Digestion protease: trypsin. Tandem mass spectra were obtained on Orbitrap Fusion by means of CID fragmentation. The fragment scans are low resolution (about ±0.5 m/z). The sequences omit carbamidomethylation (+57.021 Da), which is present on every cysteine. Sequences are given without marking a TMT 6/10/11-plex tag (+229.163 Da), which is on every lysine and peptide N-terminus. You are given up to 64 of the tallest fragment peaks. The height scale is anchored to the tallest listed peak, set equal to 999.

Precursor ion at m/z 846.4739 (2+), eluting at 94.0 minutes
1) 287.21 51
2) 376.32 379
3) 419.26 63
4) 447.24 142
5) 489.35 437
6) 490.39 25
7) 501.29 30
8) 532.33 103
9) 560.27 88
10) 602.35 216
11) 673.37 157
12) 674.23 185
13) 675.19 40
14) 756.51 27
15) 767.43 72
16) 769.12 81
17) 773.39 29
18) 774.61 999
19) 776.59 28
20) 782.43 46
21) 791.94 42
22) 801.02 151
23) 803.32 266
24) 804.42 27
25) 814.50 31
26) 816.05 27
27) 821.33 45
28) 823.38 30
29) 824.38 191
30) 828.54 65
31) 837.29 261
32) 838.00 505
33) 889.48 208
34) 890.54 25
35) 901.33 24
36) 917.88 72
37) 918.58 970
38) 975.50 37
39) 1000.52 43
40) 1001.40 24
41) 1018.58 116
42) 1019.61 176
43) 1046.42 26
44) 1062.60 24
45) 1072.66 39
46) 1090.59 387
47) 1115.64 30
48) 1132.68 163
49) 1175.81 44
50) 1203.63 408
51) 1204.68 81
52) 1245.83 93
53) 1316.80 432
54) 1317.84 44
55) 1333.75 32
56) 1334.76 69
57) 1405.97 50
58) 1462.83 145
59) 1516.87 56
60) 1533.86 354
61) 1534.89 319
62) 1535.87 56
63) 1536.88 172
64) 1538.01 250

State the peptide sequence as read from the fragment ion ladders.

Since the precursor at m/z 846.4739 has charge 2+, its neutral mass is 1690.933 Da.

Beginning at water plus a proton (19.018), read the y ions from the C-terminus:
y1 376.32: +357.30 = K(+229.16)
y2 489.35: +113.03 = L/I
y3 602.35: +113.00 = L/I
y4 673.37: +71.02 = A
y5 774.61: +101.24 = T
y6 889.48: +114.87 = D
y7 1018.58: +129.10 = E
y8 1132.68: +114.10 = N
y9 1245.83: +113.15 = L/I
y10 1405.97: +160.14 = C(+57.02)
Last y -> MH+ (whole peptide): 285.97 = G with the terminal +229.16

Start at 1.007 (a proton) and follow the b series from the N-terminus:
b1 287.21: +286.20 = G with the terminal +229.16
b2 447.24: +160.03 = C(+57.02)
b3 560.27: +113.03 = L/I
b4 674.23: +113.96 = N
b5 803.32: +129.09 = E
b6 918.58: +115.26 = D
b7 1019.61: +101.03 = T
b8 1090.59: +70.98 = A
b9 1203.63: +113.04 = L/I
b10 1316.80: +113.17 = L/I
(MH+ - H2O) less the final b ion: 357.13 = K(+229.16)

GCLNEDTAILK matches; calculated mass 1690.933 Da. The masses do not tell L from I, so that choice is not read from the ladders.

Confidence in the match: almost certain
Ions assigned: b1 (287.21), y1 (376.32), a2 (419.26), b2 (447.24), y2 (489.35), y2 isotope (490.39), a3 (532.33), b3 (560.27), y3 (602.35), y4 (673.37), b4 (674.23), b4 isotope (675.19), y5-H2O (756.51), y5 (774.61), b5 (803.32), b5 isotope (804.42), parent-H2O 2+ (837.29), y6 (889.48), b6-NH3 (901.33), b6 (918.58), y7-H2O (1000.52), y7 (1018.58), b7 (1019.61), a8 (1062.60), b8-H2O (1072.66), b8 (1090.59), y8-NH3 (1115.64), y8 (1132.68), b9 (1203.63), b9 isotope (1204.68), y9 (1245.83), b10 (1316.80), b10 isotope (1317.84), y10 (1405.97)